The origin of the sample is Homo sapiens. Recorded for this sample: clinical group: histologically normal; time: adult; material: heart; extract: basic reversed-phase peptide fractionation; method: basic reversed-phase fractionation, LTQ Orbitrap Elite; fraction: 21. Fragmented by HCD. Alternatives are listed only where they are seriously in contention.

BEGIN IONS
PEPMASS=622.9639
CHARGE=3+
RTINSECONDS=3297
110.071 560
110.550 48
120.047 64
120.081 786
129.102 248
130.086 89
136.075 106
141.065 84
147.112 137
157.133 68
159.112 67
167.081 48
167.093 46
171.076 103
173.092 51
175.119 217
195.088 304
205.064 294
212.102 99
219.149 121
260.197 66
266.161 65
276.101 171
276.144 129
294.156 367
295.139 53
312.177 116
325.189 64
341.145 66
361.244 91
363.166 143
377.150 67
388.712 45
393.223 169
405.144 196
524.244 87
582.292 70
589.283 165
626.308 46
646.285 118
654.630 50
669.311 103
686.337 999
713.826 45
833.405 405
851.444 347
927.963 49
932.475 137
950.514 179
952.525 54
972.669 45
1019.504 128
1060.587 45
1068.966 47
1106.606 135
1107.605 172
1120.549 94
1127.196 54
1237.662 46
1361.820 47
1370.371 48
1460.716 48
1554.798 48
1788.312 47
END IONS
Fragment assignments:
686.337,y5
120.081,F immonium
110.071,H immonium
833.405,y6
205.064,b2
175.119,y1
405.144,b4
276.101,b3
589.283,y4
932.475,y7
1019.504,y8
646.285,b7
312.177,y2
136.075,Y immonium
669.311,y5-NH3
212.102,b3-CH4SO
1120.549,y9
141.065,b2-CH4SO
582.292,b7-CH4SO
377.150,a4
341.145,b4-CH4SO
120.047,a1
173.092,internal AT
Candidate: M[Oxidation]GAEIGATTSVFPYNHR, probability 99%
Formula: C81H123N23O26S
Calculated mass: 1865.8730 Da
Share of listed intensity explained: 55%
Backbone bonds with an ion: 12 of 16
Organism: Homo sapiens
Measured neutral mass: 1865.870 Da
Order not shown by the fragments: M1-G2, I5-A7, Y14-N15